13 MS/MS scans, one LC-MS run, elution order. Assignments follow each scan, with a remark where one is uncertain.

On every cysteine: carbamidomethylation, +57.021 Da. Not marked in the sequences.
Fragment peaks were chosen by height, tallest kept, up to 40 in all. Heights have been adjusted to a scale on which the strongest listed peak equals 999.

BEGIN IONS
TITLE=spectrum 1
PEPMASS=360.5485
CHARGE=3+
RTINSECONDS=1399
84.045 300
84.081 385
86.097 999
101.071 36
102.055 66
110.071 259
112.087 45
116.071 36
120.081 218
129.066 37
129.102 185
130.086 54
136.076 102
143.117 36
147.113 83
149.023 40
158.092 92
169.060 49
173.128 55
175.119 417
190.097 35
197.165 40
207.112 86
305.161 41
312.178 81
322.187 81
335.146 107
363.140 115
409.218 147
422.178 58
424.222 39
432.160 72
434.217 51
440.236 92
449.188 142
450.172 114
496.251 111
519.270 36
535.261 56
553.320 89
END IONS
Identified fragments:
y1	175.119
y2	312.178
y3	440.236
y4	553.320
y1-17	158.092
immonium Q-17	84.045
immonium K-17	84.081
immonium L/I	86.097
immonium Q	101.071
immonium H	110.071
immonium R-17	112.087
Candidates, best first:
- KIN[+0.9840]GILQHR, probability 0.90
PTMs: deamidation on N3
Cleavages seen: 4 of 8

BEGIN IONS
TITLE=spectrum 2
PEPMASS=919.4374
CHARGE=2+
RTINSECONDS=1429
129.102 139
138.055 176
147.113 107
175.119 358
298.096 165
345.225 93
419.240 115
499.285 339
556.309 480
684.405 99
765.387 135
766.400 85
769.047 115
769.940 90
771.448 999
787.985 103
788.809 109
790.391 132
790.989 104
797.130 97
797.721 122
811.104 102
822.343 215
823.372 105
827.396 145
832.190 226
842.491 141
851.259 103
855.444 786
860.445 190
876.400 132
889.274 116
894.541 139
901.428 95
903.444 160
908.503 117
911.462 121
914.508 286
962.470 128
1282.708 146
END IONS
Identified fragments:
y1	147.113
y5	499.285
y6	556.309
y7	684.405
y9	894.541
y13	1282.708
y15^2+	790.391
y1-18	129.102
Candidates, best first:
- CPHCSEATPIKGPPTGK as its M+1 isotope, probability 0.90
PTMs: only the fixed ones
Cleavages seen: 7 of 16

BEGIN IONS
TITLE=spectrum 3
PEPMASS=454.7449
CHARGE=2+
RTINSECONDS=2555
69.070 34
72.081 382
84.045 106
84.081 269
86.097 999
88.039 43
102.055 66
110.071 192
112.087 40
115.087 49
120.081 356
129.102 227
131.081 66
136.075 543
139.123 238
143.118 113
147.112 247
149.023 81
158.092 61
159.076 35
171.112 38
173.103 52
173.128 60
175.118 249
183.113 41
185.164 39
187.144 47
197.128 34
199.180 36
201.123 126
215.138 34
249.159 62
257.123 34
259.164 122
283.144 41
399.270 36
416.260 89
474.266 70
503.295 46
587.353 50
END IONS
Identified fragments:
y1	175.118
y4	474.266
y5	587.353
b2	159.076
y1-17	158.092
a2	131.081
immonium L/I	86.097
immonium D	88.039
immonium R-17	112.087
immonium Y	136.075
Candidates, best first:
- SAYLIADR, probability 0.55

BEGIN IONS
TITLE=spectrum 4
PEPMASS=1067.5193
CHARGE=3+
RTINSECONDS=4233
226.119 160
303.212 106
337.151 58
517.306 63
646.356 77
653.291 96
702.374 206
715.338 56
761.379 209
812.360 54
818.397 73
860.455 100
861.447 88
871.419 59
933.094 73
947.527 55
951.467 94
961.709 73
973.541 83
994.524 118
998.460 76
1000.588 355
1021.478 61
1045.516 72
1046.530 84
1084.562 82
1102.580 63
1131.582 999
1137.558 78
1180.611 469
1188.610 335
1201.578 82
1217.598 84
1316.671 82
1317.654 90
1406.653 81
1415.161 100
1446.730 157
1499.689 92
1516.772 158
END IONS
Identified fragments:
y2	303.212
y4	517.306
y5	646.356
y6	761.379
y7	860.455
y8	973.541
y10	1188.610
y11	1316.671
y13	1516.772
y9-17	1084.562
b4-18^2+	226.119
b6-18	653.291
Candidates, best first:
- ENKPSDKPNTEEVNTAEQSQLVDEVDRK as its M+1 isotope, probability 0.35
- ENKPSDKPNTEEVN[+0.9840]TAEQSQLVDEVDRK, probability 0.25
- ENKPSDKPN[+0.9840]TEEVNTAEQSQLVDEVDRK, probability 0.25
- ENKPSDKPNTEEVNTAEQ[+0.9840]SQLVDEVDRK, probability 0.05
Either deamidation, or the instrument picked a heavier isotope.

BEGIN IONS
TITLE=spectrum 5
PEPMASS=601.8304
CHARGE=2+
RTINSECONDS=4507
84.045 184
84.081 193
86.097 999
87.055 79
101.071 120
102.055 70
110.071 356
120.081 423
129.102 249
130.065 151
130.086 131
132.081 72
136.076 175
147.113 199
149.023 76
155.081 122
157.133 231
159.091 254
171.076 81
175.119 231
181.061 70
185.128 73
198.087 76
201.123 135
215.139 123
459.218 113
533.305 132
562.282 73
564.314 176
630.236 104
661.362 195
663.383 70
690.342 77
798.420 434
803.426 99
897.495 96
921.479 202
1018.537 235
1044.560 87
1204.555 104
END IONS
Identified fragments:
y1	147.113
y5	564.314
y6	663.383
y9	921.479
y10	1018.537
b2	185.128
y1-18	129.102
y1-17	130.086
a2	157.133
immonium K-17	84.081
immonium L/I	86.097
immonium N	87.055
immonium F	120.081
Candidates, best first:
- ALPGSNVGFNVK, probability 0.90
PTMs: none
Cleavages seen: 5 of 11

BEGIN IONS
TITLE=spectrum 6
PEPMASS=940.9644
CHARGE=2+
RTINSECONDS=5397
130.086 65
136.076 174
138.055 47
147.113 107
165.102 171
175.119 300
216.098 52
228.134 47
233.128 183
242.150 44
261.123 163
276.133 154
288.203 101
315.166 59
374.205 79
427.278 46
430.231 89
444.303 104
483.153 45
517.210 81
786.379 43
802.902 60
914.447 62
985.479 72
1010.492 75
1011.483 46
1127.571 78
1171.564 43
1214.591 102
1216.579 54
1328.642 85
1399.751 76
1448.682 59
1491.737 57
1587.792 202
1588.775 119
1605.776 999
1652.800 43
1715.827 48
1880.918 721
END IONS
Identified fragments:
y1	175.119
y3	444.303
y13	1605.776
b2	276.133
y3-17	427.278
y6-17	786.379
y7-17	914.447
y8-17	985.479
y10-18	1214.591
y11-17	1328.642
y13-18	1587.792
y13-17	1588.775
y14-18	1715.827
precursor	1880.918
internal PY-28	233.128
internal PY	261.123
internal PYL	374.205
immonium Y	136.076
Candidates, best first:
- FQPYLTEAQEN[+0.9840]DLRR, probability 0.50

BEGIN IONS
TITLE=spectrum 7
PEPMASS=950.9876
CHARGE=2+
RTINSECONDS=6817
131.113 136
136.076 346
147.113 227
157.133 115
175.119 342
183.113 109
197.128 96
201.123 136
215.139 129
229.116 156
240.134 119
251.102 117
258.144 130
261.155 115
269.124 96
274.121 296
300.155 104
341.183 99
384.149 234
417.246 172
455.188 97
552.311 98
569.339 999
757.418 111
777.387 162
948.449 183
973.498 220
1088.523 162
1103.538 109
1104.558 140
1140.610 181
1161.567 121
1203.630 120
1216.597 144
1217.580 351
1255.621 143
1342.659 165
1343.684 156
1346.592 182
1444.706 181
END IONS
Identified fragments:
y1	147.113
y2	261.155
y4	417.246
y11	1104.558
y12	1203.630
b2	229.116
b3	300.155
a2	201.123
Candidates, best first:
- IDANGNIVDQ[+0.9840]GSSVLGVNK, probability 0.80

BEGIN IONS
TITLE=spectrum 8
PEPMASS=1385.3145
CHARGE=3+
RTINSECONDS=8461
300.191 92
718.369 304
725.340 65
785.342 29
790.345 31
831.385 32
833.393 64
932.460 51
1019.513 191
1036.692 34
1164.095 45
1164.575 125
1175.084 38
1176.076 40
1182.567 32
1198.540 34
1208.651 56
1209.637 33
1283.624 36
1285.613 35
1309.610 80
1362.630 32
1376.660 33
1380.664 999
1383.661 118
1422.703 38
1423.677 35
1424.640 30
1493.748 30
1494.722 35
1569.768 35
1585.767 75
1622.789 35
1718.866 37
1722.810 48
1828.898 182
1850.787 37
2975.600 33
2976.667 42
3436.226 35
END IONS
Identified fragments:
y6	718.369
y7	833.393
y8	932.460
y9	1019.513
y10	1182.567
y11	1283.624
y12	1380.664
y13	1493.748
b3	300.191
y10-18	1164.575
y12-18	1362.630
b7-18	790.345
b12-18	1309.610
Candidates, best first:
- SLVFNCSLPGHDADKQLSEDESNNLPTYSVDSVEVER as its M+3 isotope, probability 0.60
- SLVFNCSLPGHDADKQLSEDESN[+0.9840]NLPTYSVDSVEVER as its M+2 isotope, probability 0.15
- SLVFNCSLPGHDADKQLSEDESNN[+0.9840]LPTYSVDSVEVER as its M+2 isotope, probability 0.10
Either deamidation, or the instrument picked a heavier isotope.

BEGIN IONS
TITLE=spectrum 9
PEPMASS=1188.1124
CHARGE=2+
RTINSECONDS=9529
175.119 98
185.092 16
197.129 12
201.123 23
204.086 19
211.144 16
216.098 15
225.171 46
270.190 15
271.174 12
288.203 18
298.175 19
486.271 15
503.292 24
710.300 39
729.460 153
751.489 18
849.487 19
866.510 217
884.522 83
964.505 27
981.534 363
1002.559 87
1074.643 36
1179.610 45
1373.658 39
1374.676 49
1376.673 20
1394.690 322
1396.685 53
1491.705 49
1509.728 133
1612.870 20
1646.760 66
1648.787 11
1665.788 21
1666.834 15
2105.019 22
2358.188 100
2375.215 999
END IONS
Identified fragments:
y1	175.119
y2	288.203
y4	503.292
y6	729.460
y9	1002.559
y13	1394.690
y14	1509.728
b2	270.190
b7	751.489
b8	866.510
b9	981.534
b13	1373.658
b16	1646.760
y2-17	271.174
y4-17	486.271
y13-18	1376.673
y14-18	1491.705
b8-17	849.487
b9-17	964.505
precursor-17^2+	1179.610
precursor	2375.215
internal PS	185.092
internal SI	201.123
internal LP	211.144
internal SQ	216.098
internal LPS	298.175
Candidates, best first:
- RLPSIIADN[+0.9840]GGYDSADLISQLR, probability 0.90
PTMs: deamidation on N9
Cleavages seen: 9 of 21

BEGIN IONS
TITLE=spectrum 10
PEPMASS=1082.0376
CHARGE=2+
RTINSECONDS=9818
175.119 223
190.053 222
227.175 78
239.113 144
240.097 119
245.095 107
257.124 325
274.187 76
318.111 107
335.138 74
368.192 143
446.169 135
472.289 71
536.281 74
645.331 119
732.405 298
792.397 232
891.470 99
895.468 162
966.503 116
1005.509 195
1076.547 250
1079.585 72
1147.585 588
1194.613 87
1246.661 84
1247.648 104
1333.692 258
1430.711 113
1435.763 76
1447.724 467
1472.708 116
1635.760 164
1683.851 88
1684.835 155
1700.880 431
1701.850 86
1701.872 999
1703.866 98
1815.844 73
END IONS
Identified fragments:
y1	175.119
y9	1076.547
y15	1700.880
y15-17	1683.851
Candidates, best first:
- HNPNPNDLGKSIFSDHSKR, probability 0.20
- QIATN[+0.9840]GQPRHIACSQPLDR, probability 0.15
- QIATNGQPRHIACSQ[+0.9840]PLDR, probability 0.10
- QIATNGQPRHIACSQPLDR as its M+1 isotope, probability 0.10

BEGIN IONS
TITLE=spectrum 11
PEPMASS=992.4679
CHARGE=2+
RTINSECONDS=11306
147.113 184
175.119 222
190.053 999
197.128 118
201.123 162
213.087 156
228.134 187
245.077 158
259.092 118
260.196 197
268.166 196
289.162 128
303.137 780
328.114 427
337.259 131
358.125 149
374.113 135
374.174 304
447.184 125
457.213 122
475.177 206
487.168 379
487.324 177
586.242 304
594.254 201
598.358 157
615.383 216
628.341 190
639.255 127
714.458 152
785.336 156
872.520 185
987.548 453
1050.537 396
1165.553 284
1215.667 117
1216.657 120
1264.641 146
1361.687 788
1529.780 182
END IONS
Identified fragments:
y1	175.119
y2	289.162
y5	628.341
y8	1050.537
y9	1165.553
y10	1264.641
y11	1361.687
internal PDD	328.114
Candidates, best first:
- FPDDFPVDFQFPIENR as its M+1 isotope, probability 0.99
PTMs: none
Cleavages seen: 7 of 15

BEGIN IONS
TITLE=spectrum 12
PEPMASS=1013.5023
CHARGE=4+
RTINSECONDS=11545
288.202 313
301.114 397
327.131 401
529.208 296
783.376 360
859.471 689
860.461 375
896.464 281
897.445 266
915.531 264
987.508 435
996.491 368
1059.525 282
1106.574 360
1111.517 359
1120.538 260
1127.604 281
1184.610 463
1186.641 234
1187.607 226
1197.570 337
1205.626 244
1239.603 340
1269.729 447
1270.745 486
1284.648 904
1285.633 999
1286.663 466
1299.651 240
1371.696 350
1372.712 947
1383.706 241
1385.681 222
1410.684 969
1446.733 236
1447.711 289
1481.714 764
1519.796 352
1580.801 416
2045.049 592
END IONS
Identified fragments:
y7	783.376
y8	896.464
y9	1059.525
y10	1187.607
y11	1284.648
y12	1383.706
b4-18	529.208
Candidates, best first:
- EKCELGYLVDNAGITHIITLCHEVPQYISDFTSVK as its M+1 isotope, probability 0.35
- EKCELGYLVDN[+0.9840]AGITHIITLCHEVPQYISDFTSVK, probability 0.25
Either deamidation, or the instrument picked a heavier isotope.

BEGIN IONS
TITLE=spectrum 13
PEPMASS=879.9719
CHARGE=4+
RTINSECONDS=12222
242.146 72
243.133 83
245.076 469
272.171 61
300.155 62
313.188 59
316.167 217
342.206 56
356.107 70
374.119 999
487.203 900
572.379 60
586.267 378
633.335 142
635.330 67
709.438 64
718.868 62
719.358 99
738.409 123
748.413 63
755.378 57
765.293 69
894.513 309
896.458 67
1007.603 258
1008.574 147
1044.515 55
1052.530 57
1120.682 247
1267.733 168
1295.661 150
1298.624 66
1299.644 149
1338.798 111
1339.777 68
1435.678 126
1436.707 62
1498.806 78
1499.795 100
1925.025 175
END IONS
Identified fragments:
y6	755.378
y11	1298.624
y12	1435.678
y16^3+	635.330
b3	316.167
Candidates, best first:
- MALVQLETVDLAIQSLIELHNSQLTENSHLR as its M+1 isotope, probability 0.60

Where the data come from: The sample originates from Schistosoma mansoni. The sample: material: male head; time: adult, 45 days after mouse infection; sex: male. The enzyme used for digestion was trypsin.